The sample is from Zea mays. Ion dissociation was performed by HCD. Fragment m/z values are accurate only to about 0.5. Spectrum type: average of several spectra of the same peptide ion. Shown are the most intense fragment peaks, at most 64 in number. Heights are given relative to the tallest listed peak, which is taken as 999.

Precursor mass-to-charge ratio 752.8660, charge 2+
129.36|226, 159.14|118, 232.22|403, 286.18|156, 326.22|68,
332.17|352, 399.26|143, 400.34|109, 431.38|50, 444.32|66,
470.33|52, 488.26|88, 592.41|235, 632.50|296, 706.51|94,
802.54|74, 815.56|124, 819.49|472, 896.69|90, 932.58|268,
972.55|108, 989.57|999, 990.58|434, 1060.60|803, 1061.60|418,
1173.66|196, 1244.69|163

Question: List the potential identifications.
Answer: EMALAGLNLMNDGR
Chance of being right: 99%

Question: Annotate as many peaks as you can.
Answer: y2+ at 232.22, b3+ at 332.17, y4-NH3+ at 444.32, a5+ at 488.26, y5+ at 592.41, y7-NH3+ at 802.54, y7+ at 819.49, y8+ at 932.58, y9-NH3+ at 972.55, y9+ at 989.57, y9+ isotope at 990.58, y10+ at 1060.60, y10+ isotope at 1061.60, y11+ at 1173.66, y12+ at 1244.69

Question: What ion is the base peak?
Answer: The peak at m/z 989.57 belongs to y9+, i.e. the last 9 residues (GLNLMNDGR), charge 1+.